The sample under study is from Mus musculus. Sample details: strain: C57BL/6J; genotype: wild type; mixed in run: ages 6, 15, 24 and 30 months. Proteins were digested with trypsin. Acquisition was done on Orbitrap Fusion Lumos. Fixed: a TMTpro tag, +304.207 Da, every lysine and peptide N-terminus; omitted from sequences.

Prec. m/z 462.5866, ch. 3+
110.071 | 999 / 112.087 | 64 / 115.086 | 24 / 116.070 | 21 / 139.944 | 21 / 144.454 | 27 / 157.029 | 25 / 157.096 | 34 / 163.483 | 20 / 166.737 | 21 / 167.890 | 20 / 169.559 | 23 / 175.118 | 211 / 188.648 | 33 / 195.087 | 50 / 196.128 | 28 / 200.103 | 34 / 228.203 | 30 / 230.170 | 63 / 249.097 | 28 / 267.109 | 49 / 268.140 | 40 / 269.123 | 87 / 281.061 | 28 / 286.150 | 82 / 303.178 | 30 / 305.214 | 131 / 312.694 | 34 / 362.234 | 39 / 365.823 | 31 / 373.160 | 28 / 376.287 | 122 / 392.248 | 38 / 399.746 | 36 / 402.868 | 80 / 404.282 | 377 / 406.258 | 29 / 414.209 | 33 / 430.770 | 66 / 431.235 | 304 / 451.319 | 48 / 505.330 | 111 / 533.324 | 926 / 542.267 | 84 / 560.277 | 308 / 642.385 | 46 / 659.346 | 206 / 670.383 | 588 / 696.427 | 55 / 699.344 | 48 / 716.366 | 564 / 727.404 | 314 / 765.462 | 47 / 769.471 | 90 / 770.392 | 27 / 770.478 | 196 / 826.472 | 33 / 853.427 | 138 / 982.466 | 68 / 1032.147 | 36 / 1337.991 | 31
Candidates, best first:
1. VEHGVEGAQR 99%
Theoretical neutral mass: 1384.7384 Da
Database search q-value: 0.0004
Species: Mus musculus
Precursor neutral mass: 1384.738 Da
Ion assignments: y(1) = 175.118; y(2) = 303.178; y(4) = 431.235; y(5) = 560.277; y(6) = 659.346; y(7) = 716.366; y(8) = 853.427; y(9) = 982.466; b(1) = 404.282; b(2) = 533.324; b(3) = 670.383; b(4) = 727.404; b(5) = 826.472; y(2)-17 = 286.150; y(4)-17 = 414.209; y(5)-18 = 542.267; y(7)-17 = 699.344; a(1) = 376.287; a(2) = 505.330; a(3) = 642.385; int(GV) = 157.096; int(HG) = 195.087; int(AQ) = 200.103; int(EH-18) = 249.097; int(EH) = 267.109; immonium H = 110.071; immonium R-17 = 112.087; cleaved tag = 305.214